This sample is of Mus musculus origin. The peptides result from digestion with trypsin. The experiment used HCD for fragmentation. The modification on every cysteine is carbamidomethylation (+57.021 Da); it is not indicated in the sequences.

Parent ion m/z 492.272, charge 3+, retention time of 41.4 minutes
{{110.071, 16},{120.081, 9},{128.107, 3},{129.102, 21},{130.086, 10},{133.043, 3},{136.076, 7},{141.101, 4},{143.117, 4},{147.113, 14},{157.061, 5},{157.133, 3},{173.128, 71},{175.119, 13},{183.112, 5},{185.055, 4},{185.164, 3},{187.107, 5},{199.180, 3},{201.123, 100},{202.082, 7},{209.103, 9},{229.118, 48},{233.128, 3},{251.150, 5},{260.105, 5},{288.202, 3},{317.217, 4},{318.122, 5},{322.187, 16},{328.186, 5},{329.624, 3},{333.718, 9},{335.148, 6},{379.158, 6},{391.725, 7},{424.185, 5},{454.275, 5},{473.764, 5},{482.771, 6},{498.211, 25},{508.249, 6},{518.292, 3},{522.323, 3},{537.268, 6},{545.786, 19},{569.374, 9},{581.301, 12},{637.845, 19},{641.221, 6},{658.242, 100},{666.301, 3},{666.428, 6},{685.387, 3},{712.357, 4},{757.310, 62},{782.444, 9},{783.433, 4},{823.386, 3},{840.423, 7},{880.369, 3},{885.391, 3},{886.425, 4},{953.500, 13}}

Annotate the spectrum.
{"147.11": "y1 +K", "317.22": "y3 +GL", "454.28": "y4 +H", "712.36": "y6 +EE", "840.42": "y7 +Q", "953.50": "y8 +L", "545.79": "y9++ +H", "581.30": "y10++ +A", "637.85": "y11++ +L", "201.12": "b2 +SL", "129.10": "y1-H2O", "130.09": "y1-NH3", "823.39": "y7-NH3", "537.27": "y9-NH3++", "685.39": "y12-H2O++", "183.11": "b2-H2O", "173.13": "a2", "322.19": "internal-LAH", "508.25": "internal-HLQE", "110.07": "imm. H"}

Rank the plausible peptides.
SLLAHLQEEHGLK - 0.99

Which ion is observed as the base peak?
m/z 201.123 is identified as b2, representing the first 2 residues (SL), charge 1+.

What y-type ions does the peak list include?
y1, y3, y4, y6, y7, y8, y9, y10 and y11.